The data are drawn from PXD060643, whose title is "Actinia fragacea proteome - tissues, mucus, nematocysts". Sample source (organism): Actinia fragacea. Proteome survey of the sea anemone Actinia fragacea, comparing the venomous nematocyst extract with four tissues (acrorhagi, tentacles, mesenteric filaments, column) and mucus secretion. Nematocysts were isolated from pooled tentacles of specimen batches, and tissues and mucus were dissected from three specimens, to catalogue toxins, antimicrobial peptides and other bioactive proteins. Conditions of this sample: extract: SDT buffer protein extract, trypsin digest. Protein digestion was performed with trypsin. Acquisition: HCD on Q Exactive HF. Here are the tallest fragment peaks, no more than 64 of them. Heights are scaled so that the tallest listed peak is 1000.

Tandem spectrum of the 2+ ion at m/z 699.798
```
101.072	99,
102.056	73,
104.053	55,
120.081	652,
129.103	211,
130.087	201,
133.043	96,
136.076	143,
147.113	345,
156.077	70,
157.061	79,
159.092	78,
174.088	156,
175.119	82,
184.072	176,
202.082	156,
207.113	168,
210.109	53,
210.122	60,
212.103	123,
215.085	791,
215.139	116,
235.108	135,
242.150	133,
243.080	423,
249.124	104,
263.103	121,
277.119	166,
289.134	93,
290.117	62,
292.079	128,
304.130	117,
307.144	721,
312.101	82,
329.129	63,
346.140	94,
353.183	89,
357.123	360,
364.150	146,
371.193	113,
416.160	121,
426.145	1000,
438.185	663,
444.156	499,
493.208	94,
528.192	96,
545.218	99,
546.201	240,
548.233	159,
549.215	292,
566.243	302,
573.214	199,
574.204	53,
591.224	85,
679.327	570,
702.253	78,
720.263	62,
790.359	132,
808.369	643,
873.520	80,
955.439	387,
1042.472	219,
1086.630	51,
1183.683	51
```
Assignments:
m/z 147.11: y1
m/z 307.14: y2
m/z 438.19: y3
m/z 566.24: y4
m/z 679.33: y5
m/z 808.37: y6
m/z 955.44: y7
m/z 1042.47: y8
m/z 243.08: b2
m/z 357.12: b3
m/z 444.16: b4
m/z 591.22: b5
m/z 720.26: b6
m/z 129.10: y1-H2O
m/z 130.09: y1-NH3
m/z 289.13: y2-H2O
m/z 290.12: y2-NH3
m/z 548.23: y4-H2O
m/z 549.22: y4-NH3
m/z 790.36: y6-H2O
m/z 426.15: b4-H2O
m/z 573.21: b5-H2O
m/z 702.25: b6-H2O
m/z 215.09: a2
m/z 329.13: a3
m/z 416.16: a4
m/z 174.09: internal NS-CO
m/z 184.07: internal NS-H2O
m/z 202.08: internal NS
m/z 207.11: internal SF-CO
m/z 235.11: internal SF
m/z 242.15: internal LQ
m/z 249.12: internal FE-CO
m/z 277.12: internal FE
m/z 292.08: internal MC(+57.02)
m/z 346.14: internal SFE-H2O
m/z 353.18: internal ELQ-H2O
m/z 364.15: internal SFE
m/z 371.19: internal ELQ
m/z 101.07: imm(Q)
m/z 102.06: imm(E)
m/z 104.05: imm(M)
m/z 120.08: imm(F)
m/z 133.04: imm(C(cam))
Rank 1: C(+39.99)VNSFELQMC(+57.02)K
Confidence: 0.75
Neutral mass: 1397.581 Da